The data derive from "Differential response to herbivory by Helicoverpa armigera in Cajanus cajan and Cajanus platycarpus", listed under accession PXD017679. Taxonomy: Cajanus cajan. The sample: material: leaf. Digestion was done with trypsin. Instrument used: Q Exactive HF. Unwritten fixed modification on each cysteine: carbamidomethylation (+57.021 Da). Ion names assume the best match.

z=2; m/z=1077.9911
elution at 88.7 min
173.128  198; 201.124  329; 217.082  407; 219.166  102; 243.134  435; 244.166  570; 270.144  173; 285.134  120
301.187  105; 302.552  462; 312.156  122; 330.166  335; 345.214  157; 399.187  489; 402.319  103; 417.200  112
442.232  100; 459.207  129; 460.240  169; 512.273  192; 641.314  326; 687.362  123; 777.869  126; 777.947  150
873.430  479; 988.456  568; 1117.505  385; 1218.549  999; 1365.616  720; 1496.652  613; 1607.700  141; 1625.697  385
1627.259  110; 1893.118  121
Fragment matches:
173.128: a_2
201.124: b_2
217.082: SE internal
243.134: EL internal
244.166: y_2
270.144: b_3-H2O
312.156: LSE-H2O internal
330.166: LSE internal
345.214: y_3
399.187: b_4-H2O
417.200: b_4
442.232: y_4-H2O
459.207: SELE internal
460.240: y_4
512.273: b_5-H2O
641.314: b_6-H2O
687.362: y_6
873.430: y_8
988.456: y_9
1117.505: y_10
1218.549: y_11
1365.616: y_12
1496.652: y_13
1607.700: y_14-H2O
1625.697: y_14
Sequence: SLSELEMFTEDGENIDTPK
Confidence: 99%
Also possible: none
Modifications: none
Theoretical neutral mass: 2153.9674 Da
Bonds covered: 13 of 18
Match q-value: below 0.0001
Measured neutral mass: 2153.968 Da